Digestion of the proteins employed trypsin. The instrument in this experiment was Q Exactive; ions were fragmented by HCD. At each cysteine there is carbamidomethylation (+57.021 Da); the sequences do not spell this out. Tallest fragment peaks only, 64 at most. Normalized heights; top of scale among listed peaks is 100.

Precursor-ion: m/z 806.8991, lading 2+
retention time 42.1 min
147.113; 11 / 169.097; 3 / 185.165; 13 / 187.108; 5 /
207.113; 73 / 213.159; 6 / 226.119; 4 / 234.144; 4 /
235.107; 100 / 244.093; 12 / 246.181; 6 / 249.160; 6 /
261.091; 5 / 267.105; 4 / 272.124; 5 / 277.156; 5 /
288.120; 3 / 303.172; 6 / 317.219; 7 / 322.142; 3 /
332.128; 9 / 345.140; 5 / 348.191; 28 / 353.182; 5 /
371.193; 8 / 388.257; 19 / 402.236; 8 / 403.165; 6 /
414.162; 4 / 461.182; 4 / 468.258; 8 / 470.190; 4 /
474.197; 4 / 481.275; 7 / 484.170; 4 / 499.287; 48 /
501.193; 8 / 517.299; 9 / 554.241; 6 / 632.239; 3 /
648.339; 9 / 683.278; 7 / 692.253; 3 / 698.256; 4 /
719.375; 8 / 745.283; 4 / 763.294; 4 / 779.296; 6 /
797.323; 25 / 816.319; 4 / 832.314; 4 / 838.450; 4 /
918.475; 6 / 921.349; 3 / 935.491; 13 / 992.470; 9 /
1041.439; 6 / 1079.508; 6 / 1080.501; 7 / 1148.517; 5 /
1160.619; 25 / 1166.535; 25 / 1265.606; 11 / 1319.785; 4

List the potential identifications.
AYIVSSGSEAMEAAVK [99%]

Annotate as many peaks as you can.
235.107  b2
207.113  a2
499.287  y5-H2O
348.191  b3
1166.535  y12
388.257  y4
185.165  internal-IV-CO
147.113  y1
1265.606  y13
517.299  y5
992.470  y10
332.128  internal-EAM
648.339  y6
719.375  y7
371.193  internal-EAAV
317.219  y3
1079.508  y11
403.165  internal-AMEA
213.159  internal-IV
246.181  y2
249.160  internal-YI-CO
272.124  internal-EAA
187.108  internal-VS
261.091  internal-ME
1148.517  y12-H2O
277.156  internal-YI
345.140  internal-GSEA
169.097  internal-VS-H2O
288.120  internal-SEA

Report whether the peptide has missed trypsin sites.
None present.

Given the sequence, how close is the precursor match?
Error in ppm: +1.4 (calculated m/z 806.8980).

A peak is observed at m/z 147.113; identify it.
m/z: 147.113 | Ion: y1 | Description: the last residue (K), charge 1+